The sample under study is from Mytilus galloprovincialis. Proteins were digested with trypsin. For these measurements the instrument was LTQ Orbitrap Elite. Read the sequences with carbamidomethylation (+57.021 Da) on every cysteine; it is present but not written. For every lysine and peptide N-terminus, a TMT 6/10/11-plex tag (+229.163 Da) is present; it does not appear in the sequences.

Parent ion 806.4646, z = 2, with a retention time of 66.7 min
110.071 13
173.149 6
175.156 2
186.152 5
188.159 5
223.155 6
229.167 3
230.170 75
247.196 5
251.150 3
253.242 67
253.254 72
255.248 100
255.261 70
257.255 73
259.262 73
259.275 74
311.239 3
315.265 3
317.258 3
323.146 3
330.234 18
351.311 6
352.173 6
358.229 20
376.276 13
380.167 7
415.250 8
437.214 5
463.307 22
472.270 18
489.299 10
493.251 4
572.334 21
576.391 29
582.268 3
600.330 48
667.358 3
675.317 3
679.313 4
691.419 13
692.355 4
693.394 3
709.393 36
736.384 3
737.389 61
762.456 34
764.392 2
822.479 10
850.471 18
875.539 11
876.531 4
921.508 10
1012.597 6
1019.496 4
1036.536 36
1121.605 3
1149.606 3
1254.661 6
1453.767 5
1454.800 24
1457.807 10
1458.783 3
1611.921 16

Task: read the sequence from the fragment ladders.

Charge 2+ and m/z 806.4646 put the neutral mass of the precursor at 1610.915 Da.

From a start of water plus a proton (19.018), the y ions read from the C-terminal end:
y1 376.276: +357.258 = K(+229.16)
y2 463.307: +87.031 = S
y3 576.391: +113.084 = L/I
y4 691.419: +115.028 = D
y5 762.456: +71.037 = A
y6 875.539: +113.083 = L/I
y7 1012.597: +137.058 = H
Difference between MH+ and the last y ion: 599.32 = an unread stretch

b series, N-terminal residue first, counted from a proton (1.007):
b1 358.229: +357.222 = Q with the terminal +229.16
b2 415.250: +57.021 = G
b3 472.270: +57.020 = G
b4 600.330: +128.060 = Q
b5 737.389: +137.059 = H
b6 850.471: +113.082 = L/I
b7 921.508: +71.037 = A
b8 1036.536: +115.028 = D
From the end of the b ladder to the whole peptide (MH+, less water): 557.38 = an unread stretch

Peptide match QGGQHIADISK; calc. mass 1610.915 Da. The masses do not tell L from I, so that choice is not read from the ladders.

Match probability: 99%
Labelled peaks: 110.07 [immonium H]; 230.17 [intact tag]; 323.15 [int. GQH]; 330.23 [a1]; 358.23 [b1]; 376.28 [y1]; 380.17 [int. GGQH]; 415.25 [b2]; 437.21 [int. HIAD]; 463.31 [y2]; 472.27 [b3]; 572.33 [a4]; 576.39 [y3]; 600.33 [b4]; 691.42 [y4]; 709.39 [a5]; 737.39 [b5]; 762.46 [y5]; 822.48 [a6]; 850.47 [b6]; 875.54 [y6]; 921.51 [b7]; 1012.60 [y7]; 1036.54 [b8]; 1611.92 [precursor]